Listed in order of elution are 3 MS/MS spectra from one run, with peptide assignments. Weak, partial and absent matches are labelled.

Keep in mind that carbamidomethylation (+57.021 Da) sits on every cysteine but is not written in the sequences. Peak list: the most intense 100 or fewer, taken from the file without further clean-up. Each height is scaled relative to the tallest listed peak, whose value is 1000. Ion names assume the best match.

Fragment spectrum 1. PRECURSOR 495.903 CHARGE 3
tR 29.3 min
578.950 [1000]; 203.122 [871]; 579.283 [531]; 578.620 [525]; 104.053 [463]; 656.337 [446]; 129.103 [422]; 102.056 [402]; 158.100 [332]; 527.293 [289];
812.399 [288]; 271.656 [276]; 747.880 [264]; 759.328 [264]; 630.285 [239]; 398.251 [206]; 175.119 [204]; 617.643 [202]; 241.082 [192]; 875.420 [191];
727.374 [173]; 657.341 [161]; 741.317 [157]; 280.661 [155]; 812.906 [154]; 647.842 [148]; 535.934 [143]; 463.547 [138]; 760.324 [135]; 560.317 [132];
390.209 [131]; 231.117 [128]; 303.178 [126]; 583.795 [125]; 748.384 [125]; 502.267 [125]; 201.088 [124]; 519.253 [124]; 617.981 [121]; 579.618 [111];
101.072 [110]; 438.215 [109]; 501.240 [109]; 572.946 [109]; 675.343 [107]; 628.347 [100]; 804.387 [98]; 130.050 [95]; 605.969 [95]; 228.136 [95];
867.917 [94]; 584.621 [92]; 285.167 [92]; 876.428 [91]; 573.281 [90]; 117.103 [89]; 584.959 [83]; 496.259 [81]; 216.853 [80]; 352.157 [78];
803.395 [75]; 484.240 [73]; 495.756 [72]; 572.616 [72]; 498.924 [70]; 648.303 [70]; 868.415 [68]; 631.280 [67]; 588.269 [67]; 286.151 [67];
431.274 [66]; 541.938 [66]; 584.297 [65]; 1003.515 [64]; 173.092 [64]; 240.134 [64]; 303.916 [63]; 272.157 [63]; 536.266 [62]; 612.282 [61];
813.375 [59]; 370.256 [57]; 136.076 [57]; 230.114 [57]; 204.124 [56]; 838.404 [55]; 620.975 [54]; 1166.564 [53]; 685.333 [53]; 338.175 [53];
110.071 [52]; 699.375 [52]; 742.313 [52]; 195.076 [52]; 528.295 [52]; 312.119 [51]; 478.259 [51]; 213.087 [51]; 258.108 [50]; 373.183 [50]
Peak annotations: imm(Q) (101.072); imm(E) (102.056); y1 (175.119); b2 (285.167); y2-NH3 (286.151); y2 (303.178); int(AEE(-h2o)) (312.119); a3 (370.256); y3-NH3 (373.183); y3 (390.209); b3 (398.251); y4-H2O (501.240); y4 (519.253); b4 (527.293); b4 iso1 (528.295); y5 (630.285); b5 (656.337); b5 iso1 (657.341); a6 (699.375); b6 (727.374); y6-H2O (741.317); y6 (759.328); b7-H2O (838.404)
Best hit: RQLEEAEE(-h2o)ESQR
Chance of being right: 60%
Other candidates: RQLEEAE(-h2o)EESQR, 25%
The site of the modification is ambiguous.

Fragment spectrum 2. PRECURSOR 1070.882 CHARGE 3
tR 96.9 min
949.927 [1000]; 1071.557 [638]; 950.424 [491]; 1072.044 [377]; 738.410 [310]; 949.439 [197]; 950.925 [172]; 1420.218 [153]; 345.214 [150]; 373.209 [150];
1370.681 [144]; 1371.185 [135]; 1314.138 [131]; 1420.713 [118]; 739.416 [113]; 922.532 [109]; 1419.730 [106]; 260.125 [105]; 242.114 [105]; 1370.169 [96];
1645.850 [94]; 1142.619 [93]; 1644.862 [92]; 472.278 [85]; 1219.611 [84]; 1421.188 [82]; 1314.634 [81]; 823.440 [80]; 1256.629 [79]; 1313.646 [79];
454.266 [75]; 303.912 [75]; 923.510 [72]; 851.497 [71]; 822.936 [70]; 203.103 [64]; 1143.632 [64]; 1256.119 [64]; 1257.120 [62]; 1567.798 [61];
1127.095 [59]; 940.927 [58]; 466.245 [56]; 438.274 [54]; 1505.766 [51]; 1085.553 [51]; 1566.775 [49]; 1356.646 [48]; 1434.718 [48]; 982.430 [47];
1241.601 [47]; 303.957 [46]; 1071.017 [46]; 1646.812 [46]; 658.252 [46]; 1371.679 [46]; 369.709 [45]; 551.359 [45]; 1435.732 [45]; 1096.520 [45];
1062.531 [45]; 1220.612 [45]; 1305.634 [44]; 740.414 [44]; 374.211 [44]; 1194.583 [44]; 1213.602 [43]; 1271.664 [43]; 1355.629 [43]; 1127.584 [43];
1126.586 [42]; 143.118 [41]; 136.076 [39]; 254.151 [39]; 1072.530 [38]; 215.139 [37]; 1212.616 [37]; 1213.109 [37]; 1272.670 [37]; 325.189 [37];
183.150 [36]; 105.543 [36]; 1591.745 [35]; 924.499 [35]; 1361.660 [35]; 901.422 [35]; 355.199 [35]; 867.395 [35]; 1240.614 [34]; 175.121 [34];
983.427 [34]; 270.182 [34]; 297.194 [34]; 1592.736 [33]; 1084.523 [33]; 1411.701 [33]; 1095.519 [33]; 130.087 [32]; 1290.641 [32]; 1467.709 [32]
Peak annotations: imm(Y) (136.076); b2 (203.103); b3-H2O (242.114); b3 (260.125); int(GIV) (270.182); a4 (345.214); b4-H2O (355.199); y6^2+ (369.709); b4 (373.209); int(PIY) (374.211); b5-H2O (454.266); b5 (472.278); y6 (738.410); y6 iso1 (739.416); y6 iso2 (740.414); y14^2+ (822.936); y14^2+ iso1 (823.440); y7 (851.497); y8 (922.532); y20^2+ (1126.586); y20^2+ iso1 (1127.095); y10 (1142.619); y10 iso1 (1143.632); y22^2+ (1212.616); y22^2+ iso1 (1213.109); y22^2+ iso2 (1213.602); y23^2+ (1256.119); y23^2+ iso1 (1256.629); y11 (1271.664); y11 iso1 (1272.670); y24^2+ (1313.646); y24^2+ iso1 (1314.138); y24^2+ iso2 (1314.634); y25-NH3^2+ (1361.660); y25^2+ (1370.169); y25^2+ iso1 (1370.681); y25^2+ iso2 (1371.185); y25^2+ iso3 (1371.679); y26^2+ (1419.730); y12 (1434.718); y12 iso1 (1435.732); b15 (1467.709); b16 (1566.775); y14 (1644.862); b17-NH3 (1646.812)
Best hit: TTGIVLDSGDGVTHNVPIYEGYALPHAIMR(me)
Chance of being right: 70%
Other candidates: -

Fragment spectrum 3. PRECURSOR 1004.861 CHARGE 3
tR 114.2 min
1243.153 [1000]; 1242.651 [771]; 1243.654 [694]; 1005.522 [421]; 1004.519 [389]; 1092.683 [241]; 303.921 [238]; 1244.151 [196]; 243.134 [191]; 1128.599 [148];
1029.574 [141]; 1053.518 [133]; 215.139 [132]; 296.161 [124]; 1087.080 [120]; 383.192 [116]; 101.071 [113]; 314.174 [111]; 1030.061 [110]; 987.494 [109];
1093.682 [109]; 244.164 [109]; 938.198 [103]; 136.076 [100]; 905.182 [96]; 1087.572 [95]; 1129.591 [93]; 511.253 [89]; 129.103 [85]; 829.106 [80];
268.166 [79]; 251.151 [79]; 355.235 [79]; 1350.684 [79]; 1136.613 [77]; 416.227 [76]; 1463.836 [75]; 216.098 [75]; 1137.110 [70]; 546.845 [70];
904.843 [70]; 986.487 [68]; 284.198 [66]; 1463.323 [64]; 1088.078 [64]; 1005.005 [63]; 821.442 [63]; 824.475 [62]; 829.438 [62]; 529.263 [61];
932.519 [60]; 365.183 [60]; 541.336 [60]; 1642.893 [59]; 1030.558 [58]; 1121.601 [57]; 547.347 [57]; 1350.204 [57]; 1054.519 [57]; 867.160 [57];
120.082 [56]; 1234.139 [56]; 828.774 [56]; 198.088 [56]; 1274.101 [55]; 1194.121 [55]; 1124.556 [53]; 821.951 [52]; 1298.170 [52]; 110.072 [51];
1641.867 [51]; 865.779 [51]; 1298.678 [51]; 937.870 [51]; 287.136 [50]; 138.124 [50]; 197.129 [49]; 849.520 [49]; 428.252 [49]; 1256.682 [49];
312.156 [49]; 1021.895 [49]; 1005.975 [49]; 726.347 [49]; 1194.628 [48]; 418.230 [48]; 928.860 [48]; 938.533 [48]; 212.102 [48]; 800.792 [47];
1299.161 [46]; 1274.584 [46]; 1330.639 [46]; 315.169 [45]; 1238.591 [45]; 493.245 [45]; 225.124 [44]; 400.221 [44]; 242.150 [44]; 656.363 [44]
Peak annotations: imm(Q) (101.071); imm(F) (120.082); y1-H2O (129.103); int(GAS-H2O) (198.088); a2 (215.139); int(GAS) (216.098); b2-H2O (225.124); b2 (243.134); int(ASQ) (287.136); b3-H2O (296.161); int(PDV) (312.156); b3 (314.174); y3 (315.169); b4-H2O (383.192); int(LASQ) (400.221); y4 (428.252); b5-H2O (511.253); b5 (529.263); y5 (541.336); y6 (656.363); y16^2+ (821.442); y16^2+ iso1 (821.951); y20^2+ (1029.574); y21^2+ (1087.080); y10 (1128.599); y22^2+ (1136.613); y22^2+ iso1 (1137.110); y23^2+ (1194.121); y23^2+ iso1 (1194.628); y24-NH3^2+ (1234.139); y24^2+ (1242.651); y24^2+ iso1 (1243.153); y24^2+ iso2 (1243.654); y24^2+ iso3 (1244.151); y11 (1256.682); y25-NH3^2+ (1298.170); y25-NH3^2+ iso1 (1298.678); y26^2+ (1350.204); y16 (1641.867)
Best hit: ELASQPDVDGFLVGGASLKPEFVDIIN(-nh3)AK
Chance of being right: 70%
Other candidates: -

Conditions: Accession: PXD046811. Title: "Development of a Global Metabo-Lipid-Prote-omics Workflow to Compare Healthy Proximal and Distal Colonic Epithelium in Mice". The biological source of the sample is Mus musculus. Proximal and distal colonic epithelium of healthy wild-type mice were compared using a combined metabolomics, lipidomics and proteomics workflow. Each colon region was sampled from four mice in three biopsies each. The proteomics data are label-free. Sample details: genotype: wild type; health: healthy. The digestion used trypsin. Instrument: Q Exactive HF-X, HCD.